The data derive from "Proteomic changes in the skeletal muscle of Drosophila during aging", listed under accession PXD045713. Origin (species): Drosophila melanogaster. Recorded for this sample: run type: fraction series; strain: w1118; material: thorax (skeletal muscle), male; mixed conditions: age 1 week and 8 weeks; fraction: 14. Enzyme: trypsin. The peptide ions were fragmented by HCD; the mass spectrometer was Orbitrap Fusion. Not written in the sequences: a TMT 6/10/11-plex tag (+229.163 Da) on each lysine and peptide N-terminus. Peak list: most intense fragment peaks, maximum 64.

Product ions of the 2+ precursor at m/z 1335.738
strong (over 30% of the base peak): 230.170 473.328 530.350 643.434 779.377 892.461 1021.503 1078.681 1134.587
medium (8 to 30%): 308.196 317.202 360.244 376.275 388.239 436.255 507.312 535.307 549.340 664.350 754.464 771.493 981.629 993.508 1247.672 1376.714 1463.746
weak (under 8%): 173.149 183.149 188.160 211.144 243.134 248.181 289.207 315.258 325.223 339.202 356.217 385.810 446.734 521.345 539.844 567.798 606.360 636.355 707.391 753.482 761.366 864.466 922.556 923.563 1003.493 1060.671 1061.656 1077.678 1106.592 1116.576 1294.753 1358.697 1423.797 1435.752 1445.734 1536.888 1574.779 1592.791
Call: SAFEDLEILESEPPLQLGPK (prob. 99%)
Mods: only the fixed ones | Matched intensity: 95% | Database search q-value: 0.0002 | Precursor neutral mass: 2669.461 Da | Order not shown by the fragments: P14-L15
Fragment matches: 1021.50: b7; 779.38: b5; 1078.68: y8; 530.35: y3; 473.33: y2; 230.17: whole tag; 1134.59: b8; 643.43: y4; 892.46: b6; 388.24: b2; 535.31: b3; 664.35: b4; 1247.67: b9; 436.26: internal PPLQ; 376.28: y1; 1376.71: b10; 981.63: y7; 317.20: b1; 993.51: a7; 771.49: y5; 549.34: internal PPLQL; 308.20: internal PPL; 754.46: y5-NH3; 360.24: a2; 1463.75: b11; 507.31: a3; 289.21: a1; 1574.78: b12-H2O; 1294.75: y10; 1106.59: a8; 1592.79: b12; 1061.66: y8-NH3; 1445.73: b11-H2O; 864.47: a6; 636.36: a4; 606.36: internal PPLQLG; 1423.80: y11; 1003.49: b7-H2O; 339.20: internal PLQ; 243.13: internal LE; 1116.58: b8-H2O; 761.37: b5-H2O; 356.22: internal LEI; 1358.70: b10-H2O; 1536.89: y12; 1435.75: a11; 183.15: internal PL-CO; 211.14: internal PL